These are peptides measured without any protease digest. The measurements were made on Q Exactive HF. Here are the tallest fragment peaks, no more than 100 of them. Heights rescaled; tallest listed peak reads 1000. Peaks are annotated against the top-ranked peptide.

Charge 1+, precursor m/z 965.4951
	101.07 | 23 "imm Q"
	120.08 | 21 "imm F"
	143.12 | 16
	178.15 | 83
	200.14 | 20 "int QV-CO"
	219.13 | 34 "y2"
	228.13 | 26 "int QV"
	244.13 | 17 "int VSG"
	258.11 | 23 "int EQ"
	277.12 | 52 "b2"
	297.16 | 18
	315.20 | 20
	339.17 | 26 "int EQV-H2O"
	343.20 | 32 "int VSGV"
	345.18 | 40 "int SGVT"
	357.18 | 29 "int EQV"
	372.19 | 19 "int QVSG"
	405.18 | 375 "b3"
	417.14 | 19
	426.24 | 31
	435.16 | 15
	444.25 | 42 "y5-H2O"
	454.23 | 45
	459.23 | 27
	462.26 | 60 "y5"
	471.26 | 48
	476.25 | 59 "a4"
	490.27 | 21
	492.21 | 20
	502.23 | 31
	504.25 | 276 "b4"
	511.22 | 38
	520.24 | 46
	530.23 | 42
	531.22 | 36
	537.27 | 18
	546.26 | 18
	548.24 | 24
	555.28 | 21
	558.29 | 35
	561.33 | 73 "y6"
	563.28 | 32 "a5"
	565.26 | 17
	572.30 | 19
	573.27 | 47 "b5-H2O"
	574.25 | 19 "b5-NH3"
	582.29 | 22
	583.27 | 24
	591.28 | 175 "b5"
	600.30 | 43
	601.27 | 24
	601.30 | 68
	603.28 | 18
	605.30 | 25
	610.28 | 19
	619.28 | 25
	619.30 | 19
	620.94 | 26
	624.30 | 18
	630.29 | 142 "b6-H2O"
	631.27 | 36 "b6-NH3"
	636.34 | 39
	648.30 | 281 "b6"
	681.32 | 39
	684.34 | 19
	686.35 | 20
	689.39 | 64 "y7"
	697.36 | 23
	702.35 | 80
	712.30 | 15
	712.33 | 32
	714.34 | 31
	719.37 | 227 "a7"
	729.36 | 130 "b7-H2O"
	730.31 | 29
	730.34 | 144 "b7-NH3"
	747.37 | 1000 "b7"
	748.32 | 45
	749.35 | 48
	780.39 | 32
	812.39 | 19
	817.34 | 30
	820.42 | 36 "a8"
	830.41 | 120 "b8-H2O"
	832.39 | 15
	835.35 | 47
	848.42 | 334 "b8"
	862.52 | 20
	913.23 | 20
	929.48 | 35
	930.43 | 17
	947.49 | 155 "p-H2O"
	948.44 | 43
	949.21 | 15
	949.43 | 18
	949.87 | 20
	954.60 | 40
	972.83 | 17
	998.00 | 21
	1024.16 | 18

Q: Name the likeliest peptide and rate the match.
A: {"FEQVSGVTV": 0.99}

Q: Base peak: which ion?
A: m/z 747.37: b7, the first 7 residues (FEQVSGV), charge 1+.